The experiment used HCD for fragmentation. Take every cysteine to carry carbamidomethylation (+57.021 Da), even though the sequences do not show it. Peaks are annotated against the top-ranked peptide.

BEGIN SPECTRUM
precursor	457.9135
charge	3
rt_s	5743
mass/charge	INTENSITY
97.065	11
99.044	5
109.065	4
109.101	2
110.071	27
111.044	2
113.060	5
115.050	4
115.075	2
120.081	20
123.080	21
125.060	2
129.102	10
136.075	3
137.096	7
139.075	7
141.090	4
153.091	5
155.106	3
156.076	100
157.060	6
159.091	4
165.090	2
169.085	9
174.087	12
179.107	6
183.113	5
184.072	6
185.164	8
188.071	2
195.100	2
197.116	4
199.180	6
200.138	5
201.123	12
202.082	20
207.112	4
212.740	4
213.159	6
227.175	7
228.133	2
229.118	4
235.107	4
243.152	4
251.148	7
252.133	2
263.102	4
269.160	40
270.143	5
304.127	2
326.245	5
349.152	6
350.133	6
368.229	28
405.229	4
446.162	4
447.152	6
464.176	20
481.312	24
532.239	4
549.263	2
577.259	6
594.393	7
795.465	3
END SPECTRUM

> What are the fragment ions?
y_1 = 156.076 | y_2 = 269.160 | y_3 = 368.229 | y_4 = 481.312 | y_5 = 594.393 | y_7 = 795.465 | b_2 = 202.082 | b_3 = 349.152 | b_4 = 464.176 | b_5 = 577.259 | y_2-H2O = 251.148 | b_2-H2O = 184.072 | b_4-H2O = 446.162 | b_4-NH3 = 447.152 | a_2 = 174.087 | a_5 = 549.263 | internal IS-H2O = 183.113 | internal LV-CO = 185.164 | internal LL-CO = 199.180 | internal NL-CO = 200.138 | internal IS = 201.123 | internal SF-CO = 207.112 | internal LV = 213.159 | internal LL = 227.175 | internal NL = 228.133 | internal N[+0.9840]I = 229.118 | internal SF = 235.107 | internal FN[+0.9840] = 263.102 | internal LLV = 326.245 | internal SFN[+0.9840] = 350.133 | Imm-H = 110.071 | Imm-F = 120.081

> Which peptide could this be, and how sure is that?
NSFN[+0.9840]ISNLLVLH, 99%

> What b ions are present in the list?
b2, b3, b4 and b5.